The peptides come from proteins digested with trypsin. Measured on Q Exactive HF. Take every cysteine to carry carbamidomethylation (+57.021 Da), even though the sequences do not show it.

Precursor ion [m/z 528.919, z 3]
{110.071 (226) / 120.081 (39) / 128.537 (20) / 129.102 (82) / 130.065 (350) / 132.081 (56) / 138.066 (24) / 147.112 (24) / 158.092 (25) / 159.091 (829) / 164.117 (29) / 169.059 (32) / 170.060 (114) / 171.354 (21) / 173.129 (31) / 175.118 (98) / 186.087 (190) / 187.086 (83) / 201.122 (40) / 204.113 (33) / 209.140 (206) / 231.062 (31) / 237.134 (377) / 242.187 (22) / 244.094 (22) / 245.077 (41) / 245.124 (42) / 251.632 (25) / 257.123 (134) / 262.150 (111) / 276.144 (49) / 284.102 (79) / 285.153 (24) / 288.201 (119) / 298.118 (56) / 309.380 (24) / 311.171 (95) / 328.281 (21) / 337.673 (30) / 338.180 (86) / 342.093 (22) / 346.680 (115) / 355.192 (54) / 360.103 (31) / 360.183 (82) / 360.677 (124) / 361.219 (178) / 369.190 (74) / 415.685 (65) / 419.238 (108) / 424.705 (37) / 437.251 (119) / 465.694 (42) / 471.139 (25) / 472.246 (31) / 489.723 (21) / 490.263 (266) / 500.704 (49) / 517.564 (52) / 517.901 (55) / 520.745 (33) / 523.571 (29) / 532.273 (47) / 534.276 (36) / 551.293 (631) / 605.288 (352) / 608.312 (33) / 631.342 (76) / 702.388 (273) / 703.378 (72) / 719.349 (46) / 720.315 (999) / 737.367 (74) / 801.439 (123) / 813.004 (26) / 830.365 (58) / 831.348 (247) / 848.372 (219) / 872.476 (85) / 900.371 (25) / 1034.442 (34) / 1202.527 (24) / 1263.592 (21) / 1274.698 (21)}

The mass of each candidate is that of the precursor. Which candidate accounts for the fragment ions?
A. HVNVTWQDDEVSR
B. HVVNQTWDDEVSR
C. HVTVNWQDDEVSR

C (HVTVNWQDDEVSR).

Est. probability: 99%
Fragment ions:
ion	m/z
y6	720.32
immonium W	159.09
b5	551.29
b2	237.13
y5	605.29
y4	490.26
y7-NH3	831.35
immonium H	110.07
y7	848.37
a2	209.14
y3	361.22
b6-NH3++	360.68
b4	437.25
y2	262.15
b4-H2O	419.24
y1	175.12
b3	338.18
b6-H2O++	360.18
b6++	369.19
b6	737.37
y7-H2O++	415.69
y7-H2O	830.37
y2-NH3	245.12
internal DE	245.08
internal VT	201.12
b7-NH3++	424.71
y8	1034.44
y4-H2O	472.25
internal DD	231.06
internal VT-CO	173.13
internal DDE	360.10
y1-NH3	158.09
internal DDE-H2O	342.09
internal QD	244.09
Probably co-isolated: ANAVAVEDLR, charge 2, m/z 529.29; its peaks: b2 186.09, b3 257.12, y2 288.20, y4 532.27, y5 631.34, y7 801.44, y8 872.48